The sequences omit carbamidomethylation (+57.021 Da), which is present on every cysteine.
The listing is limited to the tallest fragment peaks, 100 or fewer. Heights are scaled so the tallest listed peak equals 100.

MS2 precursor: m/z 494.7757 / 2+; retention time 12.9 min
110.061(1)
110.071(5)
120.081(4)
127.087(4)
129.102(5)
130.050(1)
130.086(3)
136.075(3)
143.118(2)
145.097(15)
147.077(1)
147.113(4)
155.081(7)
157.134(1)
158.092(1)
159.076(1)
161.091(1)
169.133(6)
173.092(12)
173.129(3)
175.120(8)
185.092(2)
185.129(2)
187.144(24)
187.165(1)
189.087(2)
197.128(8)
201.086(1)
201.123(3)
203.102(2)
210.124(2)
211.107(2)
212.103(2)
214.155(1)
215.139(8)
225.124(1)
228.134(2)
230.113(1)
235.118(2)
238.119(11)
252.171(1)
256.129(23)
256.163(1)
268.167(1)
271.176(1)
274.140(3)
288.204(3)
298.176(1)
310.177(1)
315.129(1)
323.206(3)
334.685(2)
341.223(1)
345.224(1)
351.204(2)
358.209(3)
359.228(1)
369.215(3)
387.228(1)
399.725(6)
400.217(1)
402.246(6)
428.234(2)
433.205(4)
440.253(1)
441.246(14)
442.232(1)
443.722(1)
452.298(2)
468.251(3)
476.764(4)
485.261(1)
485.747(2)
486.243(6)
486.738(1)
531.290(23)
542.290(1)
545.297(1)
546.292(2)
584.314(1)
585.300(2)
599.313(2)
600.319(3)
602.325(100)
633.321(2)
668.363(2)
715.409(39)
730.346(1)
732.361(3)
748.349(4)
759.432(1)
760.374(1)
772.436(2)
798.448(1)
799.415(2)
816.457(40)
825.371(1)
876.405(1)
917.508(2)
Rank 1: ATTIAENIR
Conf.: very high, 99%
Precursor error: +2.0 ppm
Share of listed intensity explained: 69%
Backbone bonds with an ion: 8 of 8
Annotation: 602.325 [y5], 816.457 [y7], 715.409 [y6], 187.144 [TI-CO internal], 256.129 [b3-H2O], 531.290 [y4], 145.097 [a2], 173.092 [b2], 197.128 [TI-H2O internal], 215.139 [TI internal], 175.120 [y1], 155.081 [b2-H2O], 399.725 [y7-H2O++], 402.246 [y3], 369.215 [b4-H2O], 358.209 [y6++], 274.140 [b3], 288.204 [y2], 203.102 [TT internal], 917.508 [y8], 228.134 [NI internal], 585.300 [y5-NH3], 185.092 [TT-H2O internal], 185.129 [IA internal], 157.134 [IA-CO internal], 400.217 [y7-NH3++], 359.228 [a4], 798.448 [y7-H2O], 584.314 [y5-H2O], 271.176 [y2-NH3], 440.253 [b5-H2O], 315.129 [AEN internal], 158.092 [y1-NH3], 387.228 [b4], 201.086 [AE internal]

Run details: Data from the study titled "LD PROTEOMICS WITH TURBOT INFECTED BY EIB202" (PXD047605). Taxon: Scophthalmus maximus. Conditions of this sample: material: liver lipid droplets; time: 48 hours post-injection; treatment: PBS injection (control). Proteins were proteolysed with trypsin. Fragment spectra were generated by HCD and measured on Q Exactive HF.